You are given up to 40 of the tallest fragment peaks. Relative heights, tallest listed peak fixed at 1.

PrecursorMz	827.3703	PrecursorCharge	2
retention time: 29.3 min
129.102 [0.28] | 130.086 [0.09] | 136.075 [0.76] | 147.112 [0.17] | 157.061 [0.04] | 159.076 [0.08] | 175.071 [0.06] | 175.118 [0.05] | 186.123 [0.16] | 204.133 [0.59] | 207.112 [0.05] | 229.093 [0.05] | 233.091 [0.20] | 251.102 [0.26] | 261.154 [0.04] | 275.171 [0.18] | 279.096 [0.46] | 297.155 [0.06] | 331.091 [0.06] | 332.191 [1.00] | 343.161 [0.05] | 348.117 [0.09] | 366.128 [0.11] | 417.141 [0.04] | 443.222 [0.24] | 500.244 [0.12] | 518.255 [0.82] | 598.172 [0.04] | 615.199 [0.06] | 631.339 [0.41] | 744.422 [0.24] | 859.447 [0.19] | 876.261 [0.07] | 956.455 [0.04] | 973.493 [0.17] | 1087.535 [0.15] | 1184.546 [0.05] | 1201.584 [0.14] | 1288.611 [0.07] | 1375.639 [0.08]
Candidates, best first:
* YDSSNNNDLIE(+57.02)GAGK (prob. 0.90)
Chemical formula: C67H104N20O29; Calculated mass: 1652.7278 Da; Backbone bonds with an ion: 13 of 14; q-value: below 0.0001; Order not shown by the fragments: Y1-D2
Peaks accounted for:
ion	m/z
y1-H2O	129.102
y1-NH3	130.086
imm. Y	136.075
y1	147.112
int(SS-H2O)	157.061
int(SS)	175.071
y2-H2O	186.123
y2	204.133
int(NN)	229.093
a2	251.102
y3	275.171
b2	279.096
y4	332.191
int(NDL)	343.161
b3-H2O	348.117
b3	366.128
y5-H2O	500.244
y5	518.255
y6	631.339
y7	744.422
y8	859.447
y9	973.493
y10	1087.535
y11-NH3	1184.546
y11	1201.584
y12	1288.611
y13	1375.639

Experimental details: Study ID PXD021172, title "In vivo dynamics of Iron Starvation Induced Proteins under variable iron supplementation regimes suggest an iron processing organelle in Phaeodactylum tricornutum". Origin (species): Phaeodactylum tricornutum. Recorded for this sample: material: cells. enzyme=trypsin. The peptides were measured on Q Exactive Plus.